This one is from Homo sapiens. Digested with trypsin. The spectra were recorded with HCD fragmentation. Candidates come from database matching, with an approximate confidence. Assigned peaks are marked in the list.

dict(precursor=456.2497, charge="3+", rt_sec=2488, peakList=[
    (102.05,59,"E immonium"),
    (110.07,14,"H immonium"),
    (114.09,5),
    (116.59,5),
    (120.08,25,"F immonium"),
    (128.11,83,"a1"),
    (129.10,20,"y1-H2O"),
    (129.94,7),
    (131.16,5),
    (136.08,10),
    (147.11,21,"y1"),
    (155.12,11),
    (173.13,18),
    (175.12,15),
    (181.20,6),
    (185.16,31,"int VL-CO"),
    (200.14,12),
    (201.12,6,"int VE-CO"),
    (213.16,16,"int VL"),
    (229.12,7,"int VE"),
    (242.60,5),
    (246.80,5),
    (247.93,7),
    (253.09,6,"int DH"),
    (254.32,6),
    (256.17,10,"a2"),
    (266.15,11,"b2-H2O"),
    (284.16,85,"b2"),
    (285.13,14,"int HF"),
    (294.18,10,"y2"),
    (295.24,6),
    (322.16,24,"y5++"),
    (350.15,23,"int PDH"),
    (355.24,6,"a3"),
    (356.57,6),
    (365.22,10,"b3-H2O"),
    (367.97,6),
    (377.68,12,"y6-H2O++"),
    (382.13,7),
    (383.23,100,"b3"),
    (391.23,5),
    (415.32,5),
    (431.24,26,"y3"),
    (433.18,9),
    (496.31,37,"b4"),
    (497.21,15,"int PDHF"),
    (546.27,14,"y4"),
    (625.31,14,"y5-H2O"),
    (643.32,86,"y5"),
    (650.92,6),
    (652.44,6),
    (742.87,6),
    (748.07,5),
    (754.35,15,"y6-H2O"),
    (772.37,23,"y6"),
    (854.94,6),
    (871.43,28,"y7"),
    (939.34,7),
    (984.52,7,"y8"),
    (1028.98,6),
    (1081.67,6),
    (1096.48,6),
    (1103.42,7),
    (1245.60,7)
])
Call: (+42.01)-IQVLVEPDHFK
Estimated confidence: confident
Could also be: nothing close
Modified residues: acetylation on the N-terminus; Chemical formula: C64H99N15O18; Share of listed intensity explained: 79%; Bonds covered: 9 of 10; Protein: Galectin-3 (LGALS3, P17931); Protein's organism: Homo sapiens; Neutral mass: 1365.727 Da